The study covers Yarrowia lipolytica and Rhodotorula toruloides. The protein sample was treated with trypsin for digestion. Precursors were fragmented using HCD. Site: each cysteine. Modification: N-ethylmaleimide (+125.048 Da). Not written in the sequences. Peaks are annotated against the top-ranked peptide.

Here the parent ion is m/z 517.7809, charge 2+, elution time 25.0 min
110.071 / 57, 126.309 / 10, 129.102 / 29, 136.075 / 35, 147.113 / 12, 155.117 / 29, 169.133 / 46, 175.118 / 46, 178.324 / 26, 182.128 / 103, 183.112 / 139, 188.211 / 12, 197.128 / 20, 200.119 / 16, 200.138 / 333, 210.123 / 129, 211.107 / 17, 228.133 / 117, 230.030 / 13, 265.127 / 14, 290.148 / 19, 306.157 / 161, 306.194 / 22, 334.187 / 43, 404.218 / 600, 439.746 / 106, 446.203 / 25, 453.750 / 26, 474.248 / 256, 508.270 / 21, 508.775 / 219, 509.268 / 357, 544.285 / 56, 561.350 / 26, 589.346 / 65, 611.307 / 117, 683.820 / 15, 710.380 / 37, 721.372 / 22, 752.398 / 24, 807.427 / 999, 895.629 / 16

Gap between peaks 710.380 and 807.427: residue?
The difference is 97.047, which corresponds to proline (P), residue mass 97.053.

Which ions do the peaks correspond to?
y1+ (175.12), y2+ (306.16), y4+ (474.25), y5+ (611.31), y6+ (710.38), y7+ (807.43), y7++ (404.22), y8++ (453.75), b2+ (228.13), b2-H2O+ (210.12), b2-NH3+ (211.11), b5-NH3+ (544.29), a2+ (200.14), p-H2O++ (508.78), p-NH3++ (509.27), internal VP-CO (169.13), internal VP (197.13), internal PVH (334.19), imm. H (110.07)

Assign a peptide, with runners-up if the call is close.
QVPVHPAMR - confident

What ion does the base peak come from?
The signal at m/z 807.427 corresponds to y7+, namely the last 7 residues (PVHPAMR), charge 1+.

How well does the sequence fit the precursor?
The expected m/z is 517.7818, making the error -1.8 ppm.